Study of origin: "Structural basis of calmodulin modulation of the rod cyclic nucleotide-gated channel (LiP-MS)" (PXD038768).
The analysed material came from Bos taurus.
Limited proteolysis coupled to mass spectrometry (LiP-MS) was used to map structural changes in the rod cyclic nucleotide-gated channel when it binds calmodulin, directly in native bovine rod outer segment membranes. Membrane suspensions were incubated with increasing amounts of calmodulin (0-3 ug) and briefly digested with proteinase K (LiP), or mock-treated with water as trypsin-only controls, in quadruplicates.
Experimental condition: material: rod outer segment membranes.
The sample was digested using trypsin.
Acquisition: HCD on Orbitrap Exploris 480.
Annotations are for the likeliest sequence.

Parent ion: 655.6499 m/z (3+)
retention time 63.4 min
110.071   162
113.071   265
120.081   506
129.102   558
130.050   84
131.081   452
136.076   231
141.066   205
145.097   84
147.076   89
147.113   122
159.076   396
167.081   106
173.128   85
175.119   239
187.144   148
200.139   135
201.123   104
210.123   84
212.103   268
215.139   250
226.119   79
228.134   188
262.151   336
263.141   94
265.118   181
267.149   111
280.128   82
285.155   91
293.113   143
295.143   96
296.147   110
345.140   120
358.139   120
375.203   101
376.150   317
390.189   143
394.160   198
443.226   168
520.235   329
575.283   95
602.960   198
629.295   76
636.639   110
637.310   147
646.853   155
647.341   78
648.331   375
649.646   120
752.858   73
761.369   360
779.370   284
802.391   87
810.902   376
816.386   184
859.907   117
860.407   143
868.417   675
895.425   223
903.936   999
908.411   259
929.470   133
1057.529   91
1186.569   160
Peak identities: 175.12 -> y1 +R | 262.15 -> y2 +S | 520.24 -> y4 +EE | 648.33 -> y5 +K | 779.37 -> y6 +M | 390.19 -> y6++ | 908.41 -> y7 +E | 575.28 -> y9++ +LQ | 761.37 -> y12++ +TRD | 810.90 -> y13++ +V | 868.42 -> y14++ +D | 903.94 -> y15++ +A | 602.96 -> y15+++ | 636.64 -> y16+++ +T | 159.08 -> b2 +GT | 345.14 -> b4 +AD | 816.39 -> b8 | 929.47 -> b9 +L | 1057.53 -> b10 +Q | 1186.57 -> b11 +E | 752.86 -> y12-NH3++ | 802.39 -> y13-NH3++ | 859.91 -> y14-NH3++ | 895.43 -> y15-NH3++ | 141.07 -> b2-H2O | 212.10 -> b3-H2O | 131.08 -> a2 | 649.65 -> parent-H2O+++ | 173.13 -> VT-CO internal | 201.12 -> VT internal | 860.41 -> y14-NH3++ isotope
Best match: GTADVTRDLQEMKEESR (99%)
Precursor mass error: +0.5 ppm | Taxon: Bos taurus | Order taken from the database: T6-D8